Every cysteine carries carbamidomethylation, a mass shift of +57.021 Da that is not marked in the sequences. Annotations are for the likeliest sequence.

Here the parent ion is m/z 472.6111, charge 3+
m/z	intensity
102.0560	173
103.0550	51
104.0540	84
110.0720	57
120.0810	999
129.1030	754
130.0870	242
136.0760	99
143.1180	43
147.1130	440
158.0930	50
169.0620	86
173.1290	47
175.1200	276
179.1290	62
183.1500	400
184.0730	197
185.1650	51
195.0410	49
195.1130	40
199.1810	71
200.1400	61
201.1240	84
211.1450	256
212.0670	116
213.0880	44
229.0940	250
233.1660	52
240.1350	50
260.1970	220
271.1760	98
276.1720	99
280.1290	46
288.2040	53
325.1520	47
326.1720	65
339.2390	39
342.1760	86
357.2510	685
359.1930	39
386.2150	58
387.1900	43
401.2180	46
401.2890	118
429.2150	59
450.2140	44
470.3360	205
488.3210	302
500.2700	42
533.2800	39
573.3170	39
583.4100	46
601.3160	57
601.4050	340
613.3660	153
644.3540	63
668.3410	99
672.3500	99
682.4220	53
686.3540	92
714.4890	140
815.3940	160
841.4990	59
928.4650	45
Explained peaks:
  147.1130 y1 +K
  260.1970 y2 +L
  357.2510 y3 +P
  179.1290 y3^2
  470.3360 y4 +L
  583.4100 y5 +I
  841.4990 y7 +EE
  129.1030 y1-H2O
  130.0870 y1-NH3
  339.2390 y3-H2O
  169.0620 b2-H2O
  429.2150 b4-H2O
  686.3540 b6-H2O
  815.3940 b7-H2O
  928.4650 b8-H2O
  102.0560 a1
  387.1900 int(KEE)
  500.2700 int(KEEI)
  120.0810 imm. F
Interpretation: EGLFKEEILPLK - 99%
Mods: none; Elemental formula: C67H110N14O19; Explained intensity: 49%; Bond coverage: 6 of 11; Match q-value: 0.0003; Residues whose order the peaks leave open: E1-K5

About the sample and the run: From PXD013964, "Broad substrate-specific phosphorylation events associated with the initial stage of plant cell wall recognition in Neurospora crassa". Sample source (organism): Neurospora crassa. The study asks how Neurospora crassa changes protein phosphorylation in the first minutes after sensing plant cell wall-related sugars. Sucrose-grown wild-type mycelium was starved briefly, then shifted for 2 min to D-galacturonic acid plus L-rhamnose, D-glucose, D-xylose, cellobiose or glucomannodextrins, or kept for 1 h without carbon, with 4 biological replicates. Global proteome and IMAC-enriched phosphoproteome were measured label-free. For digestion, trypsin was used. The measurements were made on Q Exactive.